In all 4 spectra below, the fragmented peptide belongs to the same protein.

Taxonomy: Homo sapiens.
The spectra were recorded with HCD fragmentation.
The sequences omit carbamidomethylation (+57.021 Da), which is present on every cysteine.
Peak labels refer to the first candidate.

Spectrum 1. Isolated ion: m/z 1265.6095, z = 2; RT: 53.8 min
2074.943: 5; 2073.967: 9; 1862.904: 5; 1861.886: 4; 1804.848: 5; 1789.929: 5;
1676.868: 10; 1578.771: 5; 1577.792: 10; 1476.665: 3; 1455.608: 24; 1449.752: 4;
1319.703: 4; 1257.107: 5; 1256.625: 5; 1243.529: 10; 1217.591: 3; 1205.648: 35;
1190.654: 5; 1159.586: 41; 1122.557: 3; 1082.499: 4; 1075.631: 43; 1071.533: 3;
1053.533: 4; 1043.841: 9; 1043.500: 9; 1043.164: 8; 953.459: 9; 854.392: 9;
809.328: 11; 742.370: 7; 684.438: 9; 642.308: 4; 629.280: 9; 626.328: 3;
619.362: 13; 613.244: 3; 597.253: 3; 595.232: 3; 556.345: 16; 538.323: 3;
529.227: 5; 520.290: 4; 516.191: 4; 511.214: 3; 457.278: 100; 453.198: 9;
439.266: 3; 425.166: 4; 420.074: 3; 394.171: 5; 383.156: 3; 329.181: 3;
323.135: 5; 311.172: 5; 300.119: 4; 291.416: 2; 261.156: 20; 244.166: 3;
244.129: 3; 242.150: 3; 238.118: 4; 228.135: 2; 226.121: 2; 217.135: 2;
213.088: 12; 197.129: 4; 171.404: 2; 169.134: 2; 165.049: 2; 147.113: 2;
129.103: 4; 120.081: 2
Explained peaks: 147.113 (y1 +K), 261.156 (y2 +N), 457.278 (y4 +PV), 556.345 (y5 +V), 684.438 (y6 +K), 1075.631 (y9 +PFF), 1190.654 (y10 +D), 1319.703 (y11 +E), 1577.792 (y13 +EE), 1676.868 (y14 +V), 1789.929 (y15 +L), 1053.533 (y19 2+), 1159.586 (y21 2+ +PD), 213.088 (b2 +PD), 425.166 (b4 +PD), 613.244 (b6 +ST), 854.392 (b9 +GAL), 953.459 (b10 +V), 1082.499 (b11 +E), 1455.608 (b14 +EED), 2073.967 (b19), 129.103 (y1-H2O), 244.129 (y2-NH3), 439.266 (y4-H2O), 595.232 (b6-H2O), 1256.625 (p-H2O 2+), 1257.107 (p-NH3 2+), 169.134 (VP-CO internal), 197.129 (VP internal), 242.150 (GAL internal), 300.119 (PDS internal), 311.172 (PVN internal), 520.290 (PFFK internal), 529.227 (PDSTGA internal), 619.362 (PFFKV internal), 120.081 (imm F)
Potential peptides: {"PDPDSTGALVEEEDPFFKVPVNK": "90%"}

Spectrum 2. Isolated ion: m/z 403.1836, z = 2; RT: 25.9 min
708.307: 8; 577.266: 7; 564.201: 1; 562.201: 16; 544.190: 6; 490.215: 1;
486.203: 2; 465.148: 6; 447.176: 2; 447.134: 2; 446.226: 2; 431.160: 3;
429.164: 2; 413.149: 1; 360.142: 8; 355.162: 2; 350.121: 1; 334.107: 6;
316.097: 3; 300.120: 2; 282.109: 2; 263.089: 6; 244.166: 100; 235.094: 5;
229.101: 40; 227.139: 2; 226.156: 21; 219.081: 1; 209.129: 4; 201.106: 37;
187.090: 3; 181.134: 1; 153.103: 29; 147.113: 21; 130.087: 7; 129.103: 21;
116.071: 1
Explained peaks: 147.113 (y1 +K), 244.166 (y2 +P), 446.226 (y4 +SD), 577.266 (y5 +M), 708.307 (y6 +M), 229.101 (b2 +PM), 360.142 (b3 +M), 447.176 (b4 +S), 562.201 (b5 +D), 129.103 (y1-H2O), 130.087 (y1-NH3), 226.156 (y2-H2O), 227.139 (y2-NH3), 429.164 (b4-H2O), 544.190 (b5-H2O), 201.106 (a2), 219.081 (MS internal), 235.094 (MM-CO internal), 263.089 (MM internal), 282.109 (SDP-H2O internal), 300.120 (SDP internal), 316.097 (MSD-H2O internal), 334.107 (MSD internal), 350.121 (MMS internal), 431.160 (MSDP internal), 465.148 (MMSD internal)
Potential peptides: {"PMMSDPK": "99%"}

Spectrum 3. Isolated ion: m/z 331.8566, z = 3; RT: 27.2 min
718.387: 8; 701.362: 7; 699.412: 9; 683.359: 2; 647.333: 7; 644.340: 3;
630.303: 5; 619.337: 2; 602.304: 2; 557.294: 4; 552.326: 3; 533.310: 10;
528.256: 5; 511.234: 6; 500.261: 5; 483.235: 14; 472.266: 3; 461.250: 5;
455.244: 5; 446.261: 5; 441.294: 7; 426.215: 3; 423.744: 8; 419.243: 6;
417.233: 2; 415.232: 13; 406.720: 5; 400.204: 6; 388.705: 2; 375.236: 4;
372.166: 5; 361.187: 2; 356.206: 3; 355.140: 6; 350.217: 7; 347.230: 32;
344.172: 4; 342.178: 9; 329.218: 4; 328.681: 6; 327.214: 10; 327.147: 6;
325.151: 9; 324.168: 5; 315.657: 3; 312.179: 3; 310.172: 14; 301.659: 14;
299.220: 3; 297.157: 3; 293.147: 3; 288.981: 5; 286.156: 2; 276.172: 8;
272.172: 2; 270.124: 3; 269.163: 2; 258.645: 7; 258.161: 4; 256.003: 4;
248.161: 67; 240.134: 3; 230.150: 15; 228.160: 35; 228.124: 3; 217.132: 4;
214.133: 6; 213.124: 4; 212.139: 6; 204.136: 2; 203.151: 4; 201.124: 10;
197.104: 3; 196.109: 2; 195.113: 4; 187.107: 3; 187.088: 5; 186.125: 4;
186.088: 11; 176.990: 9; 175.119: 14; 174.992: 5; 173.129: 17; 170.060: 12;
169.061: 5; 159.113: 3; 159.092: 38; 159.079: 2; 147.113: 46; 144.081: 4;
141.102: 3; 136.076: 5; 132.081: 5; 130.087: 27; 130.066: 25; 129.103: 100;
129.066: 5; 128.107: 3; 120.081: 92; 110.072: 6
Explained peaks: 147.113 (y1 +K), 248.161 (y2 +T), 347.230 (y3 +V), 533.310 (y4 +W), 718.387 (y6 +GQ), 240.134 (y6 3+), 423.744 (y7 2+ +K), 276.172 (b2 +FK), 461.250 (b4 +GQ), 647.333 (b5 +W), 324.168 (b5 2+), 129.103 (y1-H2O), 130.087 (y1-NH3), 230.150 (y2-H2O), 329.218 (y3-H2O), 258.645 (y4-NH3 2+), 644.340 (y5-NH3), 701.362 (y6-NH3), 415.232 (y7-NH3 2+), 258.161 (b2-H2O), 630.303 (b5-NH3), 315.657 (b5-NH3 2+), 619.337 (a5), 173.129 (VT-CO internal), 186.088 (GQ internal), 186.125 (KG internal), 201.124 (VT internal), 286.156 (WV internal), 372.166 (GQW internal), 500.261 (KGQW internal), 120.081 (imm F), 159.092 (imm W)
Potential peptides: {"FKGQWVTK": "99%"}

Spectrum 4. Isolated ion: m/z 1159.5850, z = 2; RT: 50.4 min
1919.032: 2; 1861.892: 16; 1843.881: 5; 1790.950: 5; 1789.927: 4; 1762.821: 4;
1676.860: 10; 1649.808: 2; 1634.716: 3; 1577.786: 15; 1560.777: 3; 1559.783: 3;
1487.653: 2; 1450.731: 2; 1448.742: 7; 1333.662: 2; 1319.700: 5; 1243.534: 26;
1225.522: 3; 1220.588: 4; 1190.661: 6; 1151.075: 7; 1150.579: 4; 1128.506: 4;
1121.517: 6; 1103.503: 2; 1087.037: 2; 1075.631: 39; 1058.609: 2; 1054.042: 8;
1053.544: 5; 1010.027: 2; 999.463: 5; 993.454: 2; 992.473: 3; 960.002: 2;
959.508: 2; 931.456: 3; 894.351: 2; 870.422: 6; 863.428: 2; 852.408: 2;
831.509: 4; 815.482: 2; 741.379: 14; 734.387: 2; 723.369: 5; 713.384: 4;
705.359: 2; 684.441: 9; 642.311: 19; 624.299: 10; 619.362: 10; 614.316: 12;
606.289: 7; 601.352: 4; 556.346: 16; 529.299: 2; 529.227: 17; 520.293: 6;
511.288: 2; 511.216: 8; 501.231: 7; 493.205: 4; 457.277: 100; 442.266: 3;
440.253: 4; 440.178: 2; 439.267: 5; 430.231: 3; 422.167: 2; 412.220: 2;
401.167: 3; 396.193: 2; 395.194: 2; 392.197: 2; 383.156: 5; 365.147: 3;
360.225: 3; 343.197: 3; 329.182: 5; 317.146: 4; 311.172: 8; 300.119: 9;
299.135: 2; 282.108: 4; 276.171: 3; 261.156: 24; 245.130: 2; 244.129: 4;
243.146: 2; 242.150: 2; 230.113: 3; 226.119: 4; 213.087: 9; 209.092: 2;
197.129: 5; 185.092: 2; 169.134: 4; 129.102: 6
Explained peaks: 261.156 (y2 +NK), 360.225 (y3 +V), 457.277 (y4 +P), 556.346 (y5 +V), 684.441 (y6 +K), 831.509 (y7 +F), 1075.631 (y9 +PF), 1190.661 (y10 +D), 1319.700 (y11 +E), 1448.742 (y12 +E), 1577.786 (y13 +E), 1676.860 (y14 +V), 1789.927 (y15 +L), 959.508 (y17 2+ +GA), 1010.027 (y18 2+ +T), 1053.544 (y19 2+ +S), 213.087 (b2 +PD), 300.119 (b3 +S), 401.167 (b4 +T), 529.227 (b6 +GA), 642.311 (b7 +L), 741.379 (b8 +V), 870.422 (b9 +E), 999.463 (b10 +E), 1128.506 (b11 +E), 1243.534 (b12 +D), 1487.653 (b14 +PF), 1634.716 (b15 +F), 1762.821 (b16 +K), 1861.892 (b17 +V), 931.456 (b17 2+), 129.102 (y1-H2O), 243.146 (y2-H2O), 244.129 (y2-NH3), 343.197 (y3-NH3), 439.267 (y4-H2O), 440.253 (y4-NH3), 1058.609 (y9-NH3), 1559.783 (y13-H2O), 282.108 (b3-H2O), 383.156 (b4-H2O), 440.178 (b5-H2O), 511.216 (b6-H2O), 624.299 (b7-H2O), 723.369 (b8-H2O), 852.408 (b9-H2O), 1225.522 (b12-H2O), 1843.881 (b17-H2O), 185.092 (a2), 501.231 (a6), 614.316 (a7), 713.384 (a8), 1150.579 (p-H2O 2+), 1151.075 (p-NH3 2+), 169.134 (VP-CO internal), 197.129 (VP internal), 230.113 (TGA internal), 242.150 (GAL internal), 245.130 (PF internal), 276.171 (FK internal), 311.172 (PVN internal), 317.146 (STGA internal), 392.197 (PFF internal), 520.293 (PFFK internal), 619.362 (PFFKV internal), 960.002 (y17 2+ iso1), 1054.042 (y19 2+ iso1), 1560.777 (y13-H2O iso1)
Potential peptides: {"PDSTGALVEEEDPFFKVPVNK": "99%"}

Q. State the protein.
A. Pigment epithelium-derived factor (SERPINF1, P36955).

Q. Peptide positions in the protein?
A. PDPDSTGALVEEEDPFFKVPVNK (31-53), PDSTGALVEEEDPFFKVPVNK (33-53), FKGQWVTK (213-220), PMMSDPK (242-248).

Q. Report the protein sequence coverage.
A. Coverage = 38/418 residues = 9%.